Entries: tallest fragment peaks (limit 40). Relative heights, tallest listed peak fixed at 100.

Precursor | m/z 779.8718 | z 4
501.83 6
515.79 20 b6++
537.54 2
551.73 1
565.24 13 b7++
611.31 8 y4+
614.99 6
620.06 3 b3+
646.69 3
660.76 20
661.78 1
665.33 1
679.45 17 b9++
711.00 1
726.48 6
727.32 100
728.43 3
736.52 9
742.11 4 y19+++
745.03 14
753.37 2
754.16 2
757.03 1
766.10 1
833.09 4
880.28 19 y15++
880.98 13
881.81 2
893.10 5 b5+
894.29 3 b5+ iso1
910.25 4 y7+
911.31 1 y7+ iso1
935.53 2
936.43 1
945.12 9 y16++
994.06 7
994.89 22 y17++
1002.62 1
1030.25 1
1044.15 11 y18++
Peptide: (tmt)-DC(cam)DC(cam)LHVVEPMPVRGPDVEAYC(cam)LR (90%)
PTMs: a TMT 6/10/11-plex tag on the N-terminus, carbamidomethylation on C2, carbamidomethylation on C4 and carbamidomethylation on C22; Calculated mass: 3115.4551 Da; Precursor error: +1.0 ppm; Bonds covered: 8 of 23; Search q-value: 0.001; From protein: Transmembrane protein 9B (Tmem9b, Q9JJR8); Protein's organism: Mus musculus; Observed mass: 3115.458 Da

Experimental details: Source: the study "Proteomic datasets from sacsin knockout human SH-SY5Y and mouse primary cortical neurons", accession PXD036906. Source organism: Mus musculus. Digestion was done with trypsin. Frag. method: CID. MS2 resolution: low (0.5 m/z tolerance).